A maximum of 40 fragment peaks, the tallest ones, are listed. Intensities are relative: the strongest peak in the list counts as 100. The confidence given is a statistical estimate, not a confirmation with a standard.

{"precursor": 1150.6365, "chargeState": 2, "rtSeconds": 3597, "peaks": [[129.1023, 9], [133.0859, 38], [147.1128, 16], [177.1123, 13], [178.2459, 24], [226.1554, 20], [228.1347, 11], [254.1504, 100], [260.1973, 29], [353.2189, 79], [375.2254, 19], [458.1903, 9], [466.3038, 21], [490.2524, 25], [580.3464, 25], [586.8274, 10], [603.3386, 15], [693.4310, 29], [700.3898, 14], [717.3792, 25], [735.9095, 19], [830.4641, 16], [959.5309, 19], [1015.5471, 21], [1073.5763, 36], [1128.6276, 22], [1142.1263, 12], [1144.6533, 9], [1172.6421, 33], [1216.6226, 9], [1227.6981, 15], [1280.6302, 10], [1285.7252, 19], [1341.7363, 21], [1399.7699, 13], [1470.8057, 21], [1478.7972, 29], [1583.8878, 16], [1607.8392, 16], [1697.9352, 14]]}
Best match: [Delta:H(2)C(2)]-VQVLNLEHNVLNALNIDDLK (85%)
Modifications: an acetaldehyde adduct on the N-terminus
Theoretical neutral mass: 2299.2536 Da
Bonds covered: 18 of 19
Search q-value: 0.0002
Order not fixed by the main ion series: V1-Q2
Peak labels: 129.10 (y(1)-18), 147.11 (y(1)), 226.16 (a(2)), 228.13 (internal QV), 254.15 (b(2)), 260.20 (y(2)), 353.22 (b(3)), 375.23 (y(3)), 458.19 (internal NIDD), 466.30 (b(4)), 490.25 (y(4)), 580.35 (b(5)), 586.83 (b(10)(2+)), 603.34 (y(5)), 693.43 (b(6)), 700.39 (b(12)(2+)), 717.38 (y(6)), 735.91 (b(13)(2+)), 830.46 (y(7)), 959.53 (b(8)), 1015.55 (y(9)), 1073.58 (b(9)), 1128.63 (y(10)), 1142.13 (p-17(2+)), 1144.65 (a(10)), 1172.64 (b(10)), 1227.70 (y(11)), 1285.73 (b(11)), 1341.74 (y(12)), 1399.77 (b(12)), 1470.81 (b(13)), 1478.80 (y(13)), 1583.89 (b(14)), 1607.84 (y(14)), 1697.94 (b(15))

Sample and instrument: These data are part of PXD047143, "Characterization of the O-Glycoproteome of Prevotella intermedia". Sample origin: Prevotella intermedia ATCC 25611 = DSM 20706. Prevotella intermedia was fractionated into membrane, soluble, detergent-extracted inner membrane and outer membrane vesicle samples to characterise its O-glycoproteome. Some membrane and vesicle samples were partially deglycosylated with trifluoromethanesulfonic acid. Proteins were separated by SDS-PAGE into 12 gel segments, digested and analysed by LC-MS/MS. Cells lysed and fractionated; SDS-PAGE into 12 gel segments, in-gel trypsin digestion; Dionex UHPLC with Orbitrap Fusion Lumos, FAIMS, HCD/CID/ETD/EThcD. Sample details: strain: ATCC 25611. Digestion protease: trypsin. The measurements were made on Orbitrap Fusion Lumos.